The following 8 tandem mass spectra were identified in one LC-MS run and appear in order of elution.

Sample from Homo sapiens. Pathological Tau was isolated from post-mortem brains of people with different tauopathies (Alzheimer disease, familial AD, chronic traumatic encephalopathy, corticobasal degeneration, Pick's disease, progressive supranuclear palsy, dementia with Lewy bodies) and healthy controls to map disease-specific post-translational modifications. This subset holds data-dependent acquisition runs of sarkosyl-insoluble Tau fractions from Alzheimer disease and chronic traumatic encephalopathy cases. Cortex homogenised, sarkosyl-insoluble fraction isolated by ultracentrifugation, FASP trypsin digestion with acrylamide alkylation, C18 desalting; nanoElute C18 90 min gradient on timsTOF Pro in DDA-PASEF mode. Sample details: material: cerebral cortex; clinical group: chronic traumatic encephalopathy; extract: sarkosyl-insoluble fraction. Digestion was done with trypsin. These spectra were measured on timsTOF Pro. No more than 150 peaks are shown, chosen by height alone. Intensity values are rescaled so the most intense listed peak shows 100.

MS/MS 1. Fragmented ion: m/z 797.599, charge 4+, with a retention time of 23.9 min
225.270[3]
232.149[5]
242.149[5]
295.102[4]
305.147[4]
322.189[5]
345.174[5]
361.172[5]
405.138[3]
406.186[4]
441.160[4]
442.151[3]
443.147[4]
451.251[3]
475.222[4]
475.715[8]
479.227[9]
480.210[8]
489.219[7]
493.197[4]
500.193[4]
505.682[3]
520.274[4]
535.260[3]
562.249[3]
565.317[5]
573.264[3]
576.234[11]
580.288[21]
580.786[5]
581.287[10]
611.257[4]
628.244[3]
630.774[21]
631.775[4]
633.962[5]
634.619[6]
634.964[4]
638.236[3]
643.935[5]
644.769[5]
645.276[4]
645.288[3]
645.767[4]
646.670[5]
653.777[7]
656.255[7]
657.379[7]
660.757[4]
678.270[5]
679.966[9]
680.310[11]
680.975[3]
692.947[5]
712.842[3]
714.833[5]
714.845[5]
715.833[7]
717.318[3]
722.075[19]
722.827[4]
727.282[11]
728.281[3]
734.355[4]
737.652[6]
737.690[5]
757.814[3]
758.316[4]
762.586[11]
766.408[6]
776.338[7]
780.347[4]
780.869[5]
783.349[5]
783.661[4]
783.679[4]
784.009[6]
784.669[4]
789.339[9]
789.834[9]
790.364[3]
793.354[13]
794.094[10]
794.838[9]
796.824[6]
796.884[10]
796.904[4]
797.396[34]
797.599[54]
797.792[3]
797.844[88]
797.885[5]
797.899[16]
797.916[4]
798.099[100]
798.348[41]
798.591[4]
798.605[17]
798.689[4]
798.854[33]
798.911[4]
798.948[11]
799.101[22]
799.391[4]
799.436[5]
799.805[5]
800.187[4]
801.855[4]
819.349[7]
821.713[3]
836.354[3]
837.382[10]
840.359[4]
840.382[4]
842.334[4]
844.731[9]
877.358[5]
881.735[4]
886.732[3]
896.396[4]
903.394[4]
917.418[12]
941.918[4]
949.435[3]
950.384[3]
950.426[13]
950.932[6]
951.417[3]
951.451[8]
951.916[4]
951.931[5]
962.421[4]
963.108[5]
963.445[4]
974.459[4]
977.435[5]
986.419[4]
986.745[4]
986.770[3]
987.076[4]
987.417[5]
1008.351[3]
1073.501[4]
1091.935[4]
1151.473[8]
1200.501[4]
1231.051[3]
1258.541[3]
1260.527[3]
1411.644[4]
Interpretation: C[Propionamide]EHSQALHC[Propionamide]HPEAC[Propionamide]GPDATC[Propionamide]VNRPDGR
Match confidence: fairly confident
Alternatives: -
Explained intensity: 31%; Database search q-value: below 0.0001; Source protein: Basement membrane-specific heparan sulfate proteoglycan core protein (HSPG2, P98160); Residues: 3880-3906; Protein's organism: Homo sapiens; Precursor neutral mass: 3186.367 Da
Fragment ions: y10++ (580.29), y13++ (714.83), y14++ (801.86), y15++ (837.38), y17++ (950.43), y17+++ (633.96), y19+++ (737.65), y20+++ (783.35), y21++ (1231.05), y22+++ (844.73), b3 (441.16), b5 (656.26), b6 (727.28), b7 (840.36), b8 (977.44), b8++ (489.22), b9 (1151.47), b9++ (576.23), b10++ (644.77), b12++ (757.81), y13-NH3 (1411.64), y17-NH3++ (941.92), b5-H2O (638.24), b8-H2O++ (480.21), b19-H2O++ (1091.94), a8 (949.44), prec-NH3++++ (793.35), prec++++ (797.60), int ALH (322.19), y10++ isotope (580.79), b10++ isotope (645.28), b6 isotope (728.28), b12++ isotope (758.32), y20+++ isotope (783.68), y20+++ 2nd isotope (784.01), prec++++ isotope (797.84), y17++ isotope (950.93)

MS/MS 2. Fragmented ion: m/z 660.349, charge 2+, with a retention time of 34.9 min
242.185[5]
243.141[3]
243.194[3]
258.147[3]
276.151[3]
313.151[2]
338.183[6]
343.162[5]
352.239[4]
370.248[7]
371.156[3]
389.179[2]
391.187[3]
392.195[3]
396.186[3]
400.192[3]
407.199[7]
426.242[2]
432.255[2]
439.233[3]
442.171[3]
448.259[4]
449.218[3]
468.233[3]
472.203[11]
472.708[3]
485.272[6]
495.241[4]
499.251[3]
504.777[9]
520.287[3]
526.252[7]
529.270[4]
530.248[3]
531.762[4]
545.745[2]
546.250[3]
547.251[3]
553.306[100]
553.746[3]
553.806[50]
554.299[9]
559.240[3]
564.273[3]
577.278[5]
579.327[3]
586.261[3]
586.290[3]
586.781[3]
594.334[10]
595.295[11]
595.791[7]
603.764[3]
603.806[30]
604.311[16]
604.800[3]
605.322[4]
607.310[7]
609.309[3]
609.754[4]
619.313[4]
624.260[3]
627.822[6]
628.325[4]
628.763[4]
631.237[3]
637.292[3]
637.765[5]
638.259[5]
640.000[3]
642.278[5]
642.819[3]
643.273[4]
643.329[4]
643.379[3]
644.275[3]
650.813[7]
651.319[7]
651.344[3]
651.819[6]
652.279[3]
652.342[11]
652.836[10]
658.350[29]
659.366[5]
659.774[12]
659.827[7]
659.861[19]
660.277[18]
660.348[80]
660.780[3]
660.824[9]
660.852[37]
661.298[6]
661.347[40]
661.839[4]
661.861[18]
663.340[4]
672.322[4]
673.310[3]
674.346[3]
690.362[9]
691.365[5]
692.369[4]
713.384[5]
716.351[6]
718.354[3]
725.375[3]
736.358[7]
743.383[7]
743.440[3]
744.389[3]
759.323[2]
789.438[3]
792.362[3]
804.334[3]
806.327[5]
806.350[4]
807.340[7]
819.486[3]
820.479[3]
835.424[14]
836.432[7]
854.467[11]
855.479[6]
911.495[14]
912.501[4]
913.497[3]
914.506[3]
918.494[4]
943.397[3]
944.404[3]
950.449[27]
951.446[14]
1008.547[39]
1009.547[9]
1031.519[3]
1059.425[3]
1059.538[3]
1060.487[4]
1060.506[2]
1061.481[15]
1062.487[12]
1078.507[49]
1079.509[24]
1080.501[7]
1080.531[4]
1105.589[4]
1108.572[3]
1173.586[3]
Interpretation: IKQDVESLMEK
Match confidence: confident
Alternatives: -
Explained intensity: 35%; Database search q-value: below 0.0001; Source protein: Coiled-coil domain-containing protein 91 (CCDC91, Q7Z6B0); Residues: 155-165; Protein's organism: Homo sapiens; Precursor neutral mass: 1318.683 Da
Fragment ions: y2 (276.15), y3 (407.20), y4 (520.29), y5 (607.31), y6 (736.36), y7 (835.42), y8 (950.45), y9 (1078.51), y10++ (603.81), b2 (242.19), b3 (370.25), b4 (485.27), b6 (713.38), b10 (1173.59), y2-H2O (258.15), y3-H2O (389.18), y6-H2O (718.35), y9-H2O (1060.49), y9-NH3 (1061.48), y10-NH3++ (595.30), b3-H2O (352.24), b7-NH3++ (392.20), prec-H2O++ (651.34), prec++ (660.35), int QDV (343.16), int QDVE (472.20), y10-NH3++ isotope (595.79), y10++ isotope (604.31), prec++ isotope (660.85), y7 isotope (836.43), y8 isotope (951.45), y9-NH3 isotope (1062.49), y9 isotope (1079.51)
Probable co-eluting peptide: GSAPPGPVPEGSIR (2+, m/z 660.85): b4 (313.15), y4 (432.26), y6 (658.35), y9 (911.50), y10 (1008.55)

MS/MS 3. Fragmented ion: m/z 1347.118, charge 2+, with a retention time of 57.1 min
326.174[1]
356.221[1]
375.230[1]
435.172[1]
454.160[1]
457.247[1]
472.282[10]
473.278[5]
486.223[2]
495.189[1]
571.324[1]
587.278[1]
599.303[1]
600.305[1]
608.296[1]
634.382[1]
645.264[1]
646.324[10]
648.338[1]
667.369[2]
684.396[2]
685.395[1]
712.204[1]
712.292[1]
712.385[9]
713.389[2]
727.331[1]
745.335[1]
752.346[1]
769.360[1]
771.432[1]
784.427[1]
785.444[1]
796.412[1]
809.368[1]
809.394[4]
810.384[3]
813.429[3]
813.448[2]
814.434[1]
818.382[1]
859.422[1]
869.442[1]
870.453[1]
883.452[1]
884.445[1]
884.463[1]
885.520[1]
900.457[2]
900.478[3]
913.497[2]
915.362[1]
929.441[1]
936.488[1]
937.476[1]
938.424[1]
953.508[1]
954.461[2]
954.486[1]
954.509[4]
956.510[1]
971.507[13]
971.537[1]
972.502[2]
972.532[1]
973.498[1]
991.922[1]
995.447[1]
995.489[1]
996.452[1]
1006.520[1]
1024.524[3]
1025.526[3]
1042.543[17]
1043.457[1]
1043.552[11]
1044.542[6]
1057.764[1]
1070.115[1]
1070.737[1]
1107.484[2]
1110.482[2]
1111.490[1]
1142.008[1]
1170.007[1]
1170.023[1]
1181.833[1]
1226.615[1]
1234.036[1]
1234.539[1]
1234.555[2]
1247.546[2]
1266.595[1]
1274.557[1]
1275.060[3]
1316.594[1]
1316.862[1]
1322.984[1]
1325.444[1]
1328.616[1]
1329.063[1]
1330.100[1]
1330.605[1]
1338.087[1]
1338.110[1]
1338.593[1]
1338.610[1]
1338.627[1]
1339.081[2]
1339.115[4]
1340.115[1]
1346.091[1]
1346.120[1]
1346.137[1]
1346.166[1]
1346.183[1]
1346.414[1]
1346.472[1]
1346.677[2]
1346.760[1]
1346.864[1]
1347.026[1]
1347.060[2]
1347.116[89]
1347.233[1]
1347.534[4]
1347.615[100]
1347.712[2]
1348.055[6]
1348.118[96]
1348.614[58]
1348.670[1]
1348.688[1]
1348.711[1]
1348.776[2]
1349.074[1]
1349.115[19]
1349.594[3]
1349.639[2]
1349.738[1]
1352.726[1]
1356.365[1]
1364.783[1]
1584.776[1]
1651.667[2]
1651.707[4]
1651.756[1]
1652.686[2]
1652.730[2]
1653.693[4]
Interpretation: IIEENITSAAPSNDQDGEYC[Propionamide]PEVK
Match confidence: confident
Alternatives: -
Explained intensity: 73%; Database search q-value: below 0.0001; Source protein: SRSF protein kinase 2 (SRPK2, P78362); Residues: 301-324; Protein's organism: Homo sapiens; Precursor neutral mass: 2692.221 Da
Fragment ions: y3 (375.23), y4 (472.28), y5 (646.32), y6 (809.39), y7 (938.42), y8 (995.45), y9 (1110.48), y14 (1651.71), y22++ (1234.04), b3 (356.22), b5 (599.30), b6 (712.39), b7 (813.43), b8 (900.46), b9 (971.51), b10 (1042.54), b12 (1226.62), b7-NH3 (796.41), b8-NH3 (883.45), b9-H2O (953.51), b9-NH3 (954.49), b10-H2O (1024.52), a6 (684.40), a7 (785.44), prec-H2O++ (1338.11), prec++ (1347.12), int PEV (326.17), int YC[Propionamide]P (435.17), int IEEN (486.22), b5 isotope (600.31), a6 isotope (685.40), b6 isotope (713.39), b7 isotope (814.43), y8 isotope (996.45), b10-H2O isotope (1025.53), b10 isotope (1043.55), y9 isotope (1111.49), y22++ isotope (1234.54), prec-H2O++ isotope (1338.61), prec-H2O++ 2nd isotope (1339.12), prec++ isotope (1347.62), prec++ 2nd isotope (1348.12), prec++ 3rd isotope (1348.61)

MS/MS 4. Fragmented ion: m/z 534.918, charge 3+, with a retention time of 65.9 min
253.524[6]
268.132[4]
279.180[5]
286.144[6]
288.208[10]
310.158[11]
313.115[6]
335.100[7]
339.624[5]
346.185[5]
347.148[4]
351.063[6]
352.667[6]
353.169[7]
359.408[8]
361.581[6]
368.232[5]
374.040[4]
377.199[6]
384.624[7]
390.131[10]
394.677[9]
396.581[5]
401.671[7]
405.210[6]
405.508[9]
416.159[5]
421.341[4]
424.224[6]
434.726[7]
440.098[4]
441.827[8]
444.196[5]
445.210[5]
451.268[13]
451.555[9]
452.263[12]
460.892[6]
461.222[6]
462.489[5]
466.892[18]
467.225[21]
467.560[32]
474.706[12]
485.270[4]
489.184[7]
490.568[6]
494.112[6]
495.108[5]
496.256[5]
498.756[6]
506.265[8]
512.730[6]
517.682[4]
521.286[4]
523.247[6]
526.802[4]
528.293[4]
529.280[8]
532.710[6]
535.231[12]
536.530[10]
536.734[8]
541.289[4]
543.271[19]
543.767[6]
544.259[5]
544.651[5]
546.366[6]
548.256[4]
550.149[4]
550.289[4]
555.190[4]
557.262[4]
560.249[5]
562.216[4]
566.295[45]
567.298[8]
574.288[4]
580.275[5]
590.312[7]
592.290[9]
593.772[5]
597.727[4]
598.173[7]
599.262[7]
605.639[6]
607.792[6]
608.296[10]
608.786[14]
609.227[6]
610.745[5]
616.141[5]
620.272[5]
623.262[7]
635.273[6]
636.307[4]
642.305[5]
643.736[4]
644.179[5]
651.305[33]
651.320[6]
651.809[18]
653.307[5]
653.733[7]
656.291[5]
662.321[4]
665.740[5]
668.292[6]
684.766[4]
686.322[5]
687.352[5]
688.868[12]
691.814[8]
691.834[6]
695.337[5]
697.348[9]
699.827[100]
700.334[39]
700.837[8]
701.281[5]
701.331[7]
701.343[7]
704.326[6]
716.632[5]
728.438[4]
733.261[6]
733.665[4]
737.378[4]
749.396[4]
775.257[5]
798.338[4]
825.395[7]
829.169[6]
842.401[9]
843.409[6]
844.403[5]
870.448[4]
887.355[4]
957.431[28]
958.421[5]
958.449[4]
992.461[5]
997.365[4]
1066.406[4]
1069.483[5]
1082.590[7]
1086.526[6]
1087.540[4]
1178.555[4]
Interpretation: GFPSEKDFEDYIR
Match confidence: confident
Alternatives: -
Explained intensity: 37%; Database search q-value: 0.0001; Source protein: Phospholipid-transporting ATPase ABCA3 (ABCA3, Q99758); Residues: 109-121; Protein's organism: Homo sapiens; Precursor neutral mass: 1601.732 Da
Fragment ions: y2 (288.21), y3 (451.27), y4 (566.30), y5 (695.34), y6 (842.40), y7 (957.43), y8++ (543.27), y9++ (607.79), y10++ (651.31), y11++ (699.83), y11+++ (466.89), y6-NH3 (825.40), y10-H2O++ (642.31), int PSEKD (557.26), int PSEKDF (704.33), y11+++ isotope (467.23), y11+++ 2nd isotope (467.56), y4 isotope (567.30), y10++ isotope (651.81), y11++ isotope (700.33), y11++ 2nd isotope (700.84), y11++ 3rd isotope (701.34), y6 isotope (843.41)

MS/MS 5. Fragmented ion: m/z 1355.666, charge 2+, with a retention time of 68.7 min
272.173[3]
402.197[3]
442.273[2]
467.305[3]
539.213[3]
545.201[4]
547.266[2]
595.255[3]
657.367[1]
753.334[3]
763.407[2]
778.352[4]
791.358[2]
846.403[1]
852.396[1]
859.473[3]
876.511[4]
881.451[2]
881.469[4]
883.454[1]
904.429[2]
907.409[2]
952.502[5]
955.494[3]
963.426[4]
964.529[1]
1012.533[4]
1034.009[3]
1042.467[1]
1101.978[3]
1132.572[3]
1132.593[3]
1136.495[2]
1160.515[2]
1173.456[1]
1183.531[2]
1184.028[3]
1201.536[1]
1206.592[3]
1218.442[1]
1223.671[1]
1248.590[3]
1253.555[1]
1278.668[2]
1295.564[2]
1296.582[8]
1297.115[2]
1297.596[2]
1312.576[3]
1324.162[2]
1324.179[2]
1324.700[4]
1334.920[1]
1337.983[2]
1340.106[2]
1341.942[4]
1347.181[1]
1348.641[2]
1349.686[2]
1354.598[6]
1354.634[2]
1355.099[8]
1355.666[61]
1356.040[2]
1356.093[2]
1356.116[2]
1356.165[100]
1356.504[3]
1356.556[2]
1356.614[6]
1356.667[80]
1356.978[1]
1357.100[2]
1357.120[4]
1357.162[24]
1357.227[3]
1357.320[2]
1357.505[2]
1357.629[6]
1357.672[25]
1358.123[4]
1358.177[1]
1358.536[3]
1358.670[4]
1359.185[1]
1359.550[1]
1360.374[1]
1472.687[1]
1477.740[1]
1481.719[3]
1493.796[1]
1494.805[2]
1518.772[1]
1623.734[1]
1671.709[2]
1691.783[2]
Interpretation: EIGM[Oxidation]PFSQGPGTPATTAVAPC[Propionamide]PAGLPR
Match confidence: fairly confident
Alternatives: -
Explained intensity: 19%; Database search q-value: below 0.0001; Source protein: Protein bassoon (BSN, Q9UPA5); Residues: 1369-1395; Protein's organism: Homo sapiens; Precursor neutral mass: 2709.317 Da
Fragment ions: y2 (272.17), y4 (442.27), y8 (881.47), y9 (952.50), y12 (1223.67), y13 (1324.70), y23++ (1132.57), b7 (778.35), b9 (963.43), b10-H2O (1042.47), b12-NH3 (1201.54), prec-NH3++ (1347.18), prec++ (1355.67)

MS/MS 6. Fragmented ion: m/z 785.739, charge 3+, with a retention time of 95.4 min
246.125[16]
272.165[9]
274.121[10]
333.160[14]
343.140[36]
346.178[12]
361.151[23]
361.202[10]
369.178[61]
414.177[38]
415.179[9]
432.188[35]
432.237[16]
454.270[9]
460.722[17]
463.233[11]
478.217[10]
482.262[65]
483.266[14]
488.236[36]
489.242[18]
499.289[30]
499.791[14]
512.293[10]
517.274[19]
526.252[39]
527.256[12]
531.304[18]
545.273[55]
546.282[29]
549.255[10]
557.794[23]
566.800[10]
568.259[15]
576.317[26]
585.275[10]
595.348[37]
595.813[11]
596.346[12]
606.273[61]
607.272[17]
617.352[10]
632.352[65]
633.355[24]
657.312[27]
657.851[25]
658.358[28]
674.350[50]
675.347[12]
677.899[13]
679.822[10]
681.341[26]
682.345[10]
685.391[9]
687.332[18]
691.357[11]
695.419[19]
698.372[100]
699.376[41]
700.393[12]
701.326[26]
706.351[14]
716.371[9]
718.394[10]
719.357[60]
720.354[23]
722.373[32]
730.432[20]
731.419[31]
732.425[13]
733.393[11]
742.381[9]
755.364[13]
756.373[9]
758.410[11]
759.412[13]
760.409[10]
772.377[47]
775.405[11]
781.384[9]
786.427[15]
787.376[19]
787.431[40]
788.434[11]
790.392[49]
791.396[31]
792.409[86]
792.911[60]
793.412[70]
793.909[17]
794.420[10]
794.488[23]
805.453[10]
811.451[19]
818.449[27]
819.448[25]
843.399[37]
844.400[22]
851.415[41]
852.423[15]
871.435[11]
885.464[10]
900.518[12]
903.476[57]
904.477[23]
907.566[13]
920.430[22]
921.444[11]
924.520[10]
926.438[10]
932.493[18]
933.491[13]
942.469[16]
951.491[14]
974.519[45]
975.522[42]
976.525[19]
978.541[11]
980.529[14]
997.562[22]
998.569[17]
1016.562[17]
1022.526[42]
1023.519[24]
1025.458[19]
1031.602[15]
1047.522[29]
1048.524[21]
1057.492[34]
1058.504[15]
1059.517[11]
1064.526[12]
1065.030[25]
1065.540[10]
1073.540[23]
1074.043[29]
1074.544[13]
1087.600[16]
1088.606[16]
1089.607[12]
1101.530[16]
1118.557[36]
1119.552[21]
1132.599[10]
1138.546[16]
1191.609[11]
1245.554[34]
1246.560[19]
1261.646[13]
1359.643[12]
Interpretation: APEIDPVEC[Propionamide]LVADNSVTVAWR
Match confidence: fairly confident
Alternatives: -
Explained intensity: 16%; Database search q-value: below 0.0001; Source protein: FSD1-like protein (FSD1L, Q9BXM9); Residues: 199-219; Protein's organism: Homo sapiens; Precursor neutral mass: 2354.195 Da
Fragment ions: y2 (361.20), y3 (432.24), y4 (531.30), y5 (632.35), y6 (731.42), y7 (818.45), y8 (932.49), y9 (1047.52), y10 (1118.56), b5 (526.25), b7 (722.37), b8 (851.42), b9 (1025.46), b10 (1138.55), y10-NH3 (1101.53), b5 isotope (527.26), y5 isotope (633.36), y6 isotope (732.43), y7 isotope (819.45), b8 isotope (852.42), y8 isotope (933.49), y9 isotope (1048.52), y10 isotope (1119.55)
Probable co-eluting peptide: IVIGMDVAASEFYR (2+, m/z 785.90): y5 (701.33), y7 (843.40), y8 (942.47), y9 (1057.49), y11 (1245.55)

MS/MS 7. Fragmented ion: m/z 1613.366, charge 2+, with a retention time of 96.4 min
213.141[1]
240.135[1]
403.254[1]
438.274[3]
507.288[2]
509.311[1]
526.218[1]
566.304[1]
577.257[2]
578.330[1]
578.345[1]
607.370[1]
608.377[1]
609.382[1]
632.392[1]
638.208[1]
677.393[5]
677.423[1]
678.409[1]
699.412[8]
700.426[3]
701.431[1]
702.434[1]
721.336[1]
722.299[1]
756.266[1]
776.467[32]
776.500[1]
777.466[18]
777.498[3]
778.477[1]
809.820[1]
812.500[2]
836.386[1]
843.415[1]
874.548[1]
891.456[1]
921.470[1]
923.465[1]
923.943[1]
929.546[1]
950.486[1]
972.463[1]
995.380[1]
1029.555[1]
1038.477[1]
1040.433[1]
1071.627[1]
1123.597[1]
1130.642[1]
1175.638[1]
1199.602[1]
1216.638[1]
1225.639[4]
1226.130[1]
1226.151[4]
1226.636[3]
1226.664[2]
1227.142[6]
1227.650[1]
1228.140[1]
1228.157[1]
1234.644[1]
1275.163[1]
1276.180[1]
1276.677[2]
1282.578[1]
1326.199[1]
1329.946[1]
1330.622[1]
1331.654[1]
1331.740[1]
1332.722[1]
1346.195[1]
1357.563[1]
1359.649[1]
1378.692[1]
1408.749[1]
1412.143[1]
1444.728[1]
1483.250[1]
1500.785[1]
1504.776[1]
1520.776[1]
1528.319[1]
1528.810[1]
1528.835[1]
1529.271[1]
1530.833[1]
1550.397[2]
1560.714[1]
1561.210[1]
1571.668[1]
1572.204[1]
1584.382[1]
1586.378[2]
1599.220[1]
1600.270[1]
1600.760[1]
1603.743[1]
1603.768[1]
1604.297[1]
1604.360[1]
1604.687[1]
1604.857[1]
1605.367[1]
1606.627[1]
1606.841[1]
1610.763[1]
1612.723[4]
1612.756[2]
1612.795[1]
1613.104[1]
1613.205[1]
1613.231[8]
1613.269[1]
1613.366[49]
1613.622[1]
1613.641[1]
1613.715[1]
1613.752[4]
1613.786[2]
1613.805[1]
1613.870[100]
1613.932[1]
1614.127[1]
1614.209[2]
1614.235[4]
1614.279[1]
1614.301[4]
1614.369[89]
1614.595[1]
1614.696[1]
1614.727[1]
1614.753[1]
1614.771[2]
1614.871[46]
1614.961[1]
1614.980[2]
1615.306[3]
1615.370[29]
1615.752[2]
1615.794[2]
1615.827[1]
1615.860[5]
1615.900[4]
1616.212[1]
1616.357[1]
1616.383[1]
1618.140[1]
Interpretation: VAPAPAAVVPPTGPGM[Oxidation]APVPTGVFTDIPISNIR
Match confidence: fairly confident
Alternatives: -
Explained intensity: 26%; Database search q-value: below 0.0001; Source protein: Dihydrolipoyllysine-residue acetyltransferase component of pyruvate dehydrogenase complex, mitochondrial (DLAT, P10515); Residues: 397-429; Protein's organism: Homo sapiens; Precursor neutral mass: 3224.717 Da
Fragment ions: y6 (699.41), y7 (812.50), y10 (1175.64), y12 (1331.74), y24++ (1225.64), y25++ (1275.16), y31++ (1528.32), b6 (507.29), b7 (578.33), b8 (677.39), b9 (776.47), b12 (1071.63), b17 (1500.79), y24-H2O++ (1216.64), prec-H2O++ (1604.36), prec++ (1613.37), int APA (240.14), b9 isotope (777.47), y24++ isotope (1226.13), y24++ isotope (1226.15), y24++ 2nd isotope (1226.64), y24++ 3rd isotope (1227.14), y31++ isotope (1528.81), prec-H2O++ isotope (1604.86), prec-H2O++ 2nd isotope (1605.37)

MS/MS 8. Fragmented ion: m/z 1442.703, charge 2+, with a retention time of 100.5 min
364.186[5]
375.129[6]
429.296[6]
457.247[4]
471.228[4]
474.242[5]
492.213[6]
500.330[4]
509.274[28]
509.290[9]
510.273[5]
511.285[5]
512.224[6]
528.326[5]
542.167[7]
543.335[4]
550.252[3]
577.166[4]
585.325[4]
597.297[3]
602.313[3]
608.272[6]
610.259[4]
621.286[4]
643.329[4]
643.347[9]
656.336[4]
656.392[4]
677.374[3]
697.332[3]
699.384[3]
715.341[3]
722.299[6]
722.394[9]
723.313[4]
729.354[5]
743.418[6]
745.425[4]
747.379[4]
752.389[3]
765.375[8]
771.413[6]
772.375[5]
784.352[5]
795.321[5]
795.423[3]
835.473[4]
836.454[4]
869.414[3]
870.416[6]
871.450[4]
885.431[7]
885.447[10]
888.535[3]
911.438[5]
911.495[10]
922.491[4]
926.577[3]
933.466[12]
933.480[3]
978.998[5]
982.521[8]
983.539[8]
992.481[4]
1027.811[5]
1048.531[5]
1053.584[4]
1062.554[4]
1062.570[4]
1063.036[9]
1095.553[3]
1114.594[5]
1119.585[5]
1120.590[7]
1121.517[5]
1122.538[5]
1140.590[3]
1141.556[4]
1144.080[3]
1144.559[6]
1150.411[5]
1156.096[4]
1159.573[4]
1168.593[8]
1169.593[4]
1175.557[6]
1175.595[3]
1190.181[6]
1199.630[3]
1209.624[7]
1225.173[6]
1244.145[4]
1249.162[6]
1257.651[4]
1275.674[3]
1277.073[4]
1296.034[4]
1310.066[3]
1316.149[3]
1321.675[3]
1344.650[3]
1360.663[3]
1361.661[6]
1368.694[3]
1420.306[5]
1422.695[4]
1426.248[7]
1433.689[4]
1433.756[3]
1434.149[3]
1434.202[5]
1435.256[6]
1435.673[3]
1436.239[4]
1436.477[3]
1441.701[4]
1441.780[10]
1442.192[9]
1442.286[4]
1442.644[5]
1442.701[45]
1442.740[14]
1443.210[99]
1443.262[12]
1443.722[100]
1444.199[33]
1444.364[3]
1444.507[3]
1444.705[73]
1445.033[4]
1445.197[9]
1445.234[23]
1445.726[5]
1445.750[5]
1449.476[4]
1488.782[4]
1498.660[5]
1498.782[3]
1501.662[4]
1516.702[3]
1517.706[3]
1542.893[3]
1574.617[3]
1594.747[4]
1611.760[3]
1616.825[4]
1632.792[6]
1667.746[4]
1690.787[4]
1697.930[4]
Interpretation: MLIVADGANPWSISSC[Propionamide]DAFLNVFQSK
Match confidence: fairly confident
Alternatives: -
Explained intensity: 12%; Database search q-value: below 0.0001; Source protein: Disco-interacting protein 2 homolog C (DIP2C, Q9Y2E4); Residues: 616-641; Protein's organism: Homo sapiens; Precursor neutral mass: 2883.391 Da
Fragment ions: y4 (509.27), y6 (722.39), y7 (835.47), y9 (1053.58), y13 (1516.70), y20++ (1121.52), b5 (528.33), b6 (643.35), b8 (771.41), b9 (885.45), b10 (982.52), b11 (1168.59), b13 (1368.69), a5 (500.33), a8 (743.42), a11 (1140.59), prec-H2O++ (1433.69), y4 isotope (510.27), b11 isotope (1169.59), prec-H2O++ isotope (1434.20), y13 isotope (1517.71)